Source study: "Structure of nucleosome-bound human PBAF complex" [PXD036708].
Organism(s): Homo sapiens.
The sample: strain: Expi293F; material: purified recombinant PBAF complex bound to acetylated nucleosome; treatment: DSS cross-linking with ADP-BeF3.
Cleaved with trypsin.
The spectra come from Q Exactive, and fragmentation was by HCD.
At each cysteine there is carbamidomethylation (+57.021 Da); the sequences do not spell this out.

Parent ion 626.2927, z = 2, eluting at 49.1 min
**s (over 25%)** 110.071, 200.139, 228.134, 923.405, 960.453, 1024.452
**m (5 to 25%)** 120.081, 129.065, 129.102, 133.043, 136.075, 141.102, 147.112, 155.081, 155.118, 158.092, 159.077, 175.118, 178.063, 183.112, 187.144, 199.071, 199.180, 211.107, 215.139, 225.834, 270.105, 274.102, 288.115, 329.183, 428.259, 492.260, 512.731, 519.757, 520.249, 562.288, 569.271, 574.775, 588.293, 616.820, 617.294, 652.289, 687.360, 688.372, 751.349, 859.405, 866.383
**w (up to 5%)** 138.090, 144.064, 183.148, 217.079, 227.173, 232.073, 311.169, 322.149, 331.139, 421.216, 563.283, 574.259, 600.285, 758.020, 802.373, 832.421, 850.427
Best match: NLTGDVCAVM(+15.99)R, 99%
Formula: C49H86N16O18S2
Intensity explained: 61%
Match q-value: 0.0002
Source protein: SWI/SNF complex subunit SMARCC1 (SMARCC1, Q92922)
Measured neutral mass: 1250.571 Da
Order taken from the database: D5-V6, A8-M10
Peak identities: 133.04 [immonium C(cam)]; 158.09 [y1-NH3]; 159.08 [int(TG)]; 175.12 [y1]; 187.14 [int(LT-CO)]; 200.14 [a2]; 211.11 [b2-NH3]; 215.14 [int(LT)]; 228.13 [b2]; 232.07 [int(CA)]; 274.10 [int(TGD)]; 311.17 [b3-H2O]; 329.18 [b3]; 428.26 [y4-CH4SO]; 492.26 [y4]; 512.73 [y9++]; 569.27 [y10++]; 588.29 [y5-CH4SO]; 652.29 [y5]; 687.36 [y6-CH4SO]; 859.41 [y8-CH4SO]; 866.38 [y7]; 923.41 [y8]; 960.45 [y9-CH4SO]; 1024.45 [y9]